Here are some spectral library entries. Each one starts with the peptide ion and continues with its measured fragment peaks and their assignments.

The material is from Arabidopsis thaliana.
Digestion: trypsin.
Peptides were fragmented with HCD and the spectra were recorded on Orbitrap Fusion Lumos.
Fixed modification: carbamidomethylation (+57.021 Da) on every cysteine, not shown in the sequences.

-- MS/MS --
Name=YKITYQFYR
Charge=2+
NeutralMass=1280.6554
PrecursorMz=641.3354
Peak,m/z,Intensity,assignment
1,120.0805,16,imm(F)
2,129.1021,903,
3,129.1194,12,
4,136.0755,185,imm(Y)
5,147.0439,16,
6,147.1128,17,
7,159.0912,14,
8,175.1187,68,y1
9,178.3562,28,
10,181.0970,13,
11,187.1436,13,int(IT-CO)
12,197.1648,17,
13,214.1183,13,
14,215.1391,21,int(IT)
15,224.1754,15,
16,228.1338,14,
17,241.1548,15,
18,242.1861,14,int(KI)
19,247.1437,67,
20,252.1705,12,
21,265.1183,15,int(TY)
22,270.1813,107,
23,274.1211,12,
24,275.1392,77,b2-NH3
25,292.1302,20,int(YQ)
26,292.1656,279,b2
27,321.1561,19,y2-NH3
28,338.1818,24,y2
29,360.1904,13,
30,371.2289,22,
31,387.2392,50,b3-H2O
32,388.2316,12,
33,393.1770,18,int(TYQ)
34,405.2498,167,b3
35,439.1994,15,int(YQF)
36,468.2244,27,y3-NH3
37,485.2506,44,y3
38,506.2926,17,b4
39,512.2490,23,
40,540.2473,11,int(TYQF)
41,551.2947,29,y8-NH3++
42,559.8035,110,y8++
43,577.3095,21,
44,592.2990,14,
45,596.2834,19,y4-NH3
46,613.3091,85,y4
47,632.3267,19,precursor-H2O++
48,754.3668,15,
49,776.3735,204,y5
50,833.3948,25,
51,859.4110,19,y6-H2O
52,860.4007,17,y6-NH3
53,867.4490,13,
54,877.4204,748,y6
55,946.4752,18,
56,972.4938,31,y7-H2O
57,973.4869,33,
58,990.5042,1000,y7
59,1000.4878,12,
60,1023.4908,17,
61,1038.4521,12,
62,1039.4452,22,
63,1086.5400,13,
64,1118.5947,37,y8
Probability: 0.99